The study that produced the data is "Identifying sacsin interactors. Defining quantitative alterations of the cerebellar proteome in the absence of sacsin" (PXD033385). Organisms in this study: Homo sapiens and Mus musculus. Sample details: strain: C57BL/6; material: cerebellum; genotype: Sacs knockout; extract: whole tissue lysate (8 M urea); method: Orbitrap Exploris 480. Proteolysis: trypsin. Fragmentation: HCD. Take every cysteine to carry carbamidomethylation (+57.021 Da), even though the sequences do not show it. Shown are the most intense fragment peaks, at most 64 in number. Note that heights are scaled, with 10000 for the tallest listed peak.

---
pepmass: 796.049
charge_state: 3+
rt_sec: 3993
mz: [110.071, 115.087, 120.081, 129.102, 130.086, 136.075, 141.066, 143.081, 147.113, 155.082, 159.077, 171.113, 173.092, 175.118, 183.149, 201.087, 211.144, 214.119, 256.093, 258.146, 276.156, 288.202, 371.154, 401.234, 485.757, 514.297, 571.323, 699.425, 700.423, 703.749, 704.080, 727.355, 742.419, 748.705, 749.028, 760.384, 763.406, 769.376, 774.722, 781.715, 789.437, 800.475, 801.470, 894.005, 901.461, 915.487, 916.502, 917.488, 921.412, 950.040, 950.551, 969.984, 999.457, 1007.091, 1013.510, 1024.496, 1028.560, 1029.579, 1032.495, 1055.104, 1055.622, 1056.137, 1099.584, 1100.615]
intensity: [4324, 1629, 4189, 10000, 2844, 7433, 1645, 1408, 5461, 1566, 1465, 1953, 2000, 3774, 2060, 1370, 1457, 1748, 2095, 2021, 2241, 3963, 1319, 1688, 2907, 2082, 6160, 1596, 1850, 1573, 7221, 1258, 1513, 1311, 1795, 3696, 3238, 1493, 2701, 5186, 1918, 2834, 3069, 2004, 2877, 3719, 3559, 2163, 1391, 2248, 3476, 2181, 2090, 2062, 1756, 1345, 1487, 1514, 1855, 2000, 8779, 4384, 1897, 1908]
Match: (+43.01)-VAM(+15.99)SHFEPSEYIRYDLLEK
Posterior probability: 85%
Other contenders: n/a
Molecular formula: C107H160N26O34S; Matched intensity: 33%; Taxon: Mus musculus; Precursor neutral mass: 2385.125 Da
Annotated peaks: [(147.113, "y1 +K"), (276.156, "y2 +E"), (763.406, "y12^2"), (901.461, "y14^2 +FE"), (969.984, "y15^2 +H"), (1013.510, "y16^2 +S"), (143.081, "b1 +(+43.01)-V"), (214.119, "b2 +A"), (999.457, "b16^2"), (129.102, "y1-H2O"), (130.086, "y1-NH3"), (258.146, "y2-H2O"), (115.087, "a1"), (774.722, "precursor-CH4SO^3"), (110.071, "immonium H"), (120.081, "immonium F"), (136.075, "immonium Y")]